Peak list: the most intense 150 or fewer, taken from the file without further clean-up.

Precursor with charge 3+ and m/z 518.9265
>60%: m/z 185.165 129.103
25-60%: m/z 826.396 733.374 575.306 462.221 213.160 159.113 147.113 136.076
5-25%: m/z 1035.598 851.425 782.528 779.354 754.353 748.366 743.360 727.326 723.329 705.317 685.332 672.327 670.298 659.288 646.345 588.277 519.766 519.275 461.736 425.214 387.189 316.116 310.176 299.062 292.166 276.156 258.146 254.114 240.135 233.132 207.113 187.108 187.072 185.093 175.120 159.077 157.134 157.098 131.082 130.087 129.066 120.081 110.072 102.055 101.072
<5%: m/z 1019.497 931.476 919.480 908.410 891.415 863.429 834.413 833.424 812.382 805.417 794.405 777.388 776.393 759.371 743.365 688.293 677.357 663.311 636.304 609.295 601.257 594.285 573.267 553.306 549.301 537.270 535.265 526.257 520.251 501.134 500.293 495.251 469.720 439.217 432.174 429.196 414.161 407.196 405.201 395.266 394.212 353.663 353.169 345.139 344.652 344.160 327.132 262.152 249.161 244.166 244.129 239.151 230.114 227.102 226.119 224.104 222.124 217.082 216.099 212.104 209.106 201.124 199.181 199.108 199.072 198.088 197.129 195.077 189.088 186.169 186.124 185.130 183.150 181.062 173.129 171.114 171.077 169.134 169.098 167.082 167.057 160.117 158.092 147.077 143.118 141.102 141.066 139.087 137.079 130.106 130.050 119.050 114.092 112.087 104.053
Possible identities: {"YKDTQSVSAIGEEK": "99%"}
Molecular formula: C66H107N17O26 | Monoisotopic mass: 1553.7573 Da | Precursor error: +0.2 ppm | Source protein: RNA-binding protein 28 (RBM28, Q9NW13) | Observed mass: 1553.758 Da
Peak annotations: 147.113: y1 | 276.156: y2 | 405.201: y3 | 462.221: y4 | 575.306: y5 | 646.345: y6 | 733.374: y7 | 919.480: y9 | 292.166: b2 | 407.196: b3 | 636.304: b5 | 723.329: b6 | 129.103: y1-18 | 130.087: y1-17 | 258.146: y2-18 | 387.189: y3-18 | 705.317: b6-18 | 891.415: b8-18 | 316.116: GEE internal | 327.132: DTQ-18 internal | 345.139: DTQ internal | 429.196: IGEE internal | 432.174: DTQS internal | 101.072: immonium Q | 102.055: immonium E | 136.076: immonium Y | 130.106: y1-18+i | 137.079: immonium Y+i

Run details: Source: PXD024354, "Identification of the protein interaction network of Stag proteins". The biological source of the sample is Homo sapiens. Conditions of this sample: strain: HCT116 RAD21-mAID-mClover OsTIR1; material: chromatin-bound protein immunoprecipitate. The protease here was trypsin. MS/MS acquired on Q Exactive. These are deconvoluted peaks, so an ion of higher charge, the precursor included, can appear at its 1+ m/z.